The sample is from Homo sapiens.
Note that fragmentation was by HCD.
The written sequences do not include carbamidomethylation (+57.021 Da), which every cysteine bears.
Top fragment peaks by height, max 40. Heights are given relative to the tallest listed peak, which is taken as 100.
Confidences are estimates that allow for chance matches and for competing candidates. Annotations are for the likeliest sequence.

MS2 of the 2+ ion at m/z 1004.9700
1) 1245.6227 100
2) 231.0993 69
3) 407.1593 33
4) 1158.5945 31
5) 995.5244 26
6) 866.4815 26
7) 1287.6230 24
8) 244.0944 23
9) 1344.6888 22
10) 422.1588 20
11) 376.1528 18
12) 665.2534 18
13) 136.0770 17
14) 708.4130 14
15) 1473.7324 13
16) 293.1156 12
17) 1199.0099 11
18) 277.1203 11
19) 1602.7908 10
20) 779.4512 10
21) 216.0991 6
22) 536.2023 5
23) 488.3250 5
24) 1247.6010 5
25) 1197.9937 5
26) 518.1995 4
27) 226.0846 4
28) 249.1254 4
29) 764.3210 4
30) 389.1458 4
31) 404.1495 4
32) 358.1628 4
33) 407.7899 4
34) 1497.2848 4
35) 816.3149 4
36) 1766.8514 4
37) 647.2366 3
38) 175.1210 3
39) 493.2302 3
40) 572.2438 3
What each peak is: [(175.1210, "y1+"), (488.3250, "y4+"), (708.4130, "y6+"), (779.4512, "y7+"), (866.4815, "y8+"), (995.5244, "y9+"), (1158.5945, "y10+"), (1245.6227, "y11+"), (1344.6888, "y12+"), (1473.7324, "y13+"), (1602.7908, "y14+"), (244.0944, "b2+"), (407.1593, "b3+"), (536.2023, "b4+"), (665.2534, "b5+"), (764.3210, "b6+"), (226.0846, "b2-H2O+"), (389.1458, "b3-H2O+"), (518.1995, "b4-H2O+"), (647.2366, "b5-H2O+"), (216.0991, "a2+"), (293.1156, "int. EY"), (358.1628, "int. EEV"), (404.1495, "int. EYE-H2O"), (422.1588, "int. EYE"), (136.0770, "Y immonium")]
Likeliest peptide: NEYEEVSYESAGYTVLR (prob. 0.99)
PTMs: none; Elemental formula: C88H129N21O33; Mass error: +9.6 ppm; Cleavages seen: 12 of 16; Protein match: N-formyl peptide receptor 2 (FPR2, P25090); Residues: 10-26; Order taken from the database: N1-E2, G12-Y13, T14-L16